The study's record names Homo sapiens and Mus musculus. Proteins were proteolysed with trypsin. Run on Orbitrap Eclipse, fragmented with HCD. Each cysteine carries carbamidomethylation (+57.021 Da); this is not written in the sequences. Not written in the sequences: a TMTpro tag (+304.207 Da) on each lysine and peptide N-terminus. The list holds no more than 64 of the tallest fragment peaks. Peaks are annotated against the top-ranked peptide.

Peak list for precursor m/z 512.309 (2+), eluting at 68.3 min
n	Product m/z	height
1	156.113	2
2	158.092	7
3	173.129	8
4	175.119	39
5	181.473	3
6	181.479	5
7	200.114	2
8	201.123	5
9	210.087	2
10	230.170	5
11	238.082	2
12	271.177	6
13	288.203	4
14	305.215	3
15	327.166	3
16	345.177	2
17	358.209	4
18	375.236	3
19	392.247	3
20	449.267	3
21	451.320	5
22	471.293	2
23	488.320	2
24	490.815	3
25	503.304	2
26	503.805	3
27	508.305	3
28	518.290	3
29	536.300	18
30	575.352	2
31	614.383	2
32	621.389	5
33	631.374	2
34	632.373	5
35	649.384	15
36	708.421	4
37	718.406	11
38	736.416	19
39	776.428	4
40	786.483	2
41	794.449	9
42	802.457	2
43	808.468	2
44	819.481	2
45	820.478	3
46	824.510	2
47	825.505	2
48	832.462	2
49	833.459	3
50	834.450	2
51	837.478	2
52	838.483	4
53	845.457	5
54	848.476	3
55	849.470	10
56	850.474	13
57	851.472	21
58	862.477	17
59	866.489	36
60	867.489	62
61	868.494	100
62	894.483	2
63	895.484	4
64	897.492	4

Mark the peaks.
158.092 [y1-17], 175.119 [y1], 271.177 [y2-17], 288.203 [y2], 305.215 [intact tag], 345.177 [int. GSLS], 358.209 [y3-17], 375.236 [y3], 392.247 [b1], 449.267 [b2], 471.293 [y4-17], 488.320 [y4], 503.304 [precursor-18^2+], 503.805 [precursor-18^2+ isotope], 508.305 [a3], 518.290 [b3-18], 536.300 [b3], 575.352 [y5], 621.389 [a4], 631.374 [b4-18], 632.373 [y6], 649.384 [b4], 708.421 [a5], 718.406 [b5-18], 736.416 [b5]

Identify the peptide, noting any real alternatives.
1. SGSLSIR, probability 95%

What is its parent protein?
RasGAP-activating-like protein 1 (Rasal1, Q9Z268, Mus musculus), residues 4 to 10; it is shared, with other genes numbering 1.